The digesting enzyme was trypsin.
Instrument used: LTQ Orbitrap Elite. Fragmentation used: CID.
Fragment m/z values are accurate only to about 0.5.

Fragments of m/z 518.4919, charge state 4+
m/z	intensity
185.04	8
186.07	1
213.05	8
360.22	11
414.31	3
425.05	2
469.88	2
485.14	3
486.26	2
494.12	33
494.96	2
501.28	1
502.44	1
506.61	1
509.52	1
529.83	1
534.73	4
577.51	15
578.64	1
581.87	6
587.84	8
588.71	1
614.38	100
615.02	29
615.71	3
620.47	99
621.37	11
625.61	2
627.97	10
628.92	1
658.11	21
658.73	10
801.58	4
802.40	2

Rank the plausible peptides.
VLEKPPS(ph)PKES(ph)PHFYR 98%

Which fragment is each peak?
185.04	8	a2
186.07	1	none
213.05	8	b2
360.22	11	y5^2
414.31	3	y9^3
425.05	2	none
469.88	2	none
485.14	3	y3
486.26	2	none
494.12	33	precursor-98^4
494.96	2	none
501.28	1	none
502.44	1	none
506.61	1	none
509.52	1	none
529.83	1	none
534.73	4	y12^3
577.51	15	y13^3
578.64	1	none
581.87	6	none
587.84	8	y14-98^3
588.71	1	none
614.38	100	y14-18^3
615.02	29	none
615.71	3	none
620.47	99	y14^3 or y9^2
621.37	11	none
625.61	2	none
627.97	10	b11-98^2
628.92	1	none
658.11	21	y15^3
658.73	10	none
801.58	4	y12^2
802.40	2	none

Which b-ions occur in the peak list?
b2.

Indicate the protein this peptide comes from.
Junctophilin-1 (Jph1, Q9ET80), residues 442 to 457.

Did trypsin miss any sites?
Number missed: 1, directly after K9.